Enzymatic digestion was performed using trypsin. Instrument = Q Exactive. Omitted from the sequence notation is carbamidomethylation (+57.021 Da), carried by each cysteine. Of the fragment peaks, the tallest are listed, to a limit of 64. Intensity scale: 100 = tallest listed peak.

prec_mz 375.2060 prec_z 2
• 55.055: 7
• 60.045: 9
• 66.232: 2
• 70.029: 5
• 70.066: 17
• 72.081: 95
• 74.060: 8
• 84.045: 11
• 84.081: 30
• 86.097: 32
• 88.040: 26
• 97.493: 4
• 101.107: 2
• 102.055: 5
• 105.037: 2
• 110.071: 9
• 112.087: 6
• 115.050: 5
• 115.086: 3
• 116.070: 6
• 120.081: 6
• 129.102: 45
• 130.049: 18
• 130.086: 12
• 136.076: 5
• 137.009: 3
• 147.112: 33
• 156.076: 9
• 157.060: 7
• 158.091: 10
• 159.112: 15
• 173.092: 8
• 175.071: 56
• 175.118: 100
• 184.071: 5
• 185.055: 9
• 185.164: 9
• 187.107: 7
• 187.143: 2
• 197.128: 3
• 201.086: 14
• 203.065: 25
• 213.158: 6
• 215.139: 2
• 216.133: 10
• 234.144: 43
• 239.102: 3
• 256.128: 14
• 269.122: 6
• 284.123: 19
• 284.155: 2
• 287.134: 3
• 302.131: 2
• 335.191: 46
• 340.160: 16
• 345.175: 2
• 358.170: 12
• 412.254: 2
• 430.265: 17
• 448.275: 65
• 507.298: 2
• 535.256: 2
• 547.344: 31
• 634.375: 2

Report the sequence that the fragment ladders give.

The neutral mass of the precursor (m/z 375.2060, 2+) is 748.397 Da.

y series, C-terminal residue first, counted from water plus a proton (19.018):
y1 147.112: +128.094 = K
y2 234.144: +87.032 = S
y3 335.191: +101.047 = T
y4 448.275: +113.084 = L/I
y5 547.344: +99.069 = V
y6 634.375: +87.031 = S
Subtracting the last y ion from MH+: 115.03 = D

The b series goes from the N-terminus, and its starting value is a proton (1.007):
b2 203.065: +202.058 = perhaps A + M, or D + S (order unknown)
b3 302.131: +99.066 = V

Match = DSVLTSK, mass (calc.) = 748.397 Da. Note that the steps do not separate L from I.

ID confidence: very high, 99%
Fragment annotation:
m/z 72.08: immonium V
m/z 448.28: y4
m/z 175.07: a2
m/z 335.19: y3
m/z 129.10: y1-H2O
m/z 234.14: y2
m/z 147.11: y1
m/z 86.10: immonium L/I
m/z 547.34: y5
m/z 84.08: immonium K-NH3
m/z 88.04: a1
m/z 203.07: b2
m/z 284.12: b3-H2O
m/z 430.27: y4-H2O
m/z 159.11: internal-SV-CO
m/z 130.09: y1-NH3
m/z 216.13: y2-H2O
m/z 60.05: immonium S
m/z 185.16: internal-VL-CO
m/z 185.06: b2-H2O
m/z 74.06: immonium T
m/z 187.11: internal-SV
m/z 213.16: internal-VL
m/z 197.13: internal-LT-H2O
m/z 215.14: internal-LT
m/z 634.38: y6
m/z 302.13: b3
m/z 187.14: internal-LT-CO
m/z 101.11: immonium K